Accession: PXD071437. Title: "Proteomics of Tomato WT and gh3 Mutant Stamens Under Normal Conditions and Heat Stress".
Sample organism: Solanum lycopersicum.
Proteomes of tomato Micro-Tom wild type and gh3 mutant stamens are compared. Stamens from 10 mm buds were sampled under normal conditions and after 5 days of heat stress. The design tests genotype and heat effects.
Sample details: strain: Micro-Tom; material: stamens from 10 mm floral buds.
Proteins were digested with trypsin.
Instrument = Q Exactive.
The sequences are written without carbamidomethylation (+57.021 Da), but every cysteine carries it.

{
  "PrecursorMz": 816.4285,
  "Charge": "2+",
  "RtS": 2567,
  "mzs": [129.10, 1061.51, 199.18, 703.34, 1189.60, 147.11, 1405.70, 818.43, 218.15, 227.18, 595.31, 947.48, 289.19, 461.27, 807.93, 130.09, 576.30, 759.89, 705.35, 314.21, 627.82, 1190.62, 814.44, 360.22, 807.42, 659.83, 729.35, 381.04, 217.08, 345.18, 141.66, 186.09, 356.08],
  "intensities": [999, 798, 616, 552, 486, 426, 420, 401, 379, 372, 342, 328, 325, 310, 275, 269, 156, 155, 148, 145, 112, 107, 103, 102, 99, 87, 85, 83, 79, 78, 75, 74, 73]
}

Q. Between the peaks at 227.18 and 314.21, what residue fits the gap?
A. With a residue mass of 87.03, serine (S) matches the gap of 87.03.

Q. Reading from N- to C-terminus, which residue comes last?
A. Lysine, i.e. K.

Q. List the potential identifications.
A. LLSEKNELEDTAAAK
Confidence in the match: 99%

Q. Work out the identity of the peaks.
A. y1-H2O 129.10, y1-NH3 130.09, y1 147.11, a2 199.18, int SE 217.08, y2 218.15, b2 227.18, y3 289.19, b3 314.21, int SEK 345.18, y4 360.22, y5 461.27, y6 576.30, y11++ 595.31, b11-H2O++ 627.82, y12++ 659.83, y13++ 703.34, y7 705.35, y14++ 759.89, precursor-H2O++ 807.42, precursor-NH3++ 807.93, b7 814.44, y8 818.43, y9 947.48, y10 1061.51, y11 1189.60, y13 1405.70

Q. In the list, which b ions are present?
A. b2, b3 and b7.

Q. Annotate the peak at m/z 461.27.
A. m/z 461.27 is identified as y5, representing the last 5 residues (TAAAK), charge 1+.

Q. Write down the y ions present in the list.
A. y1, y2, y3, y4, y5, y6, y7, y8, y9, y10, y11, y12, y13 and y14.

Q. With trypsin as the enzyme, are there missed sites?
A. After K5; 1 in total.